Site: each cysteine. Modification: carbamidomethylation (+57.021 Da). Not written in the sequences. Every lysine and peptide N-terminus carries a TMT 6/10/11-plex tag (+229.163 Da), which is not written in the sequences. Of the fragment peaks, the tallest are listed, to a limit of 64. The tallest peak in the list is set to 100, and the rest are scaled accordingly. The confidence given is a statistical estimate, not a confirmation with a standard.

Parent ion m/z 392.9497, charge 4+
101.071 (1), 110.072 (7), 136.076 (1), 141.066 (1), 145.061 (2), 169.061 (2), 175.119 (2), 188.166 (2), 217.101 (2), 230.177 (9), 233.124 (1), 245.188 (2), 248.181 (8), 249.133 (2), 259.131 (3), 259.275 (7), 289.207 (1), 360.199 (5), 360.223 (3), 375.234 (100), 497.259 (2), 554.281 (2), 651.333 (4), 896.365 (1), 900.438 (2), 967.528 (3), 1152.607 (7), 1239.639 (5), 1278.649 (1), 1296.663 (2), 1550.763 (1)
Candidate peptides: {"QGSGSGQSPGHGQR": "fairly high"}
Modifications: only the fixed ones
Theoretical neutral mass: 1567.7654 Da
Cleavages seen: 5 of 13
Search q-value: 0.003
Protein: Hornerin (HRNR, Q86YZ3)
Observed mass: 1567.770 Da
Peaks accounted for: 101.07: imm(Q), 110.07: imm(H), 175.12: y1, 249.13: y4 2+, 360.20: y3, 497.26: y4, 554.28: y5, 651.33: y6, 900.44: b8-H2O

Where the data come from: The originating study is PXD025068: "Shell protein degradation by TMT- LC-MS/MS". The biological source of the sample is Spondylus gaederopus. Enzymatic digestion was performed using trypsin. MS/MS acquired on Q Exactive HF.